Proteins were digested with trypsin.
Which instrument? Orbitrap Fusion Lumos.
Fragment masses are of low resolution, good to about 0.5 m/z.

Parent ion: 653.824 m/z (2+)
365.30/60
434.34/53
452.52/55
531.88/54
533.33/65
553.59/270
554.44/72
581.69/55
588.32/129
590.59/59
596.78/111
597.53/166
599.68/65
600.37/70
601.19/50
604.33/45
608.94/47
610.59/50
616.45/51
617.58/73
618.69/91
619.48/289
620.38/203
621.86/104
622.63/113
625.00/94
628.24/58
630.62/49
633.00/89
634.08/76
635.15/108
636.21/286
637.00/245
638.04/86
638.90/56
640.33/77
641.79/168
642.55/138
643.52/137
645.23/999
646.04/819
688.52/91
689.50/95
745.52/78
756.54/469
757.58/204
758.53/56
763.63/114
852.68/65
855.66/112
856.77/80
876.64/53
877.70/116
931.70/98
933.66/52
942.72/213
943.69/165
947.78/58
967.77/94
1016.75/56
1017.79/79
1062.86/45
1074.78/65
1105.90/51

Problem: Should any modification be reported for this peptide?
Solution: No, there is none to report.

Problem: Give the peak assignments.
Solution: 619.48: y7, 756.54: y8, 855.66: y9, 942.72: y10, 1105.90: y11, 553.59: y11^2+, 365.30: b3, 688.52: b6, 745.52: b7, 1016.75: b10, 434.34: b4-H2O, 533.33: b5-H2O, 645.23: precursor-H2O^2+, 757.58: y8 iso1

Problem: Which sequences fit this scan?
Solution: NSYSVHGSALGSK
ID confidence: confident, 99%

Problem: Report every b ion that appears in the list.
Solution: b3, b6, b7 and b10.

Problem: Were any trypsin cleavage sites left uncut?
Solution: Missed cleavages: none.

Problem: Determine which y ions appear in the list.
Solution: y7, y8, y9, y10 and y11.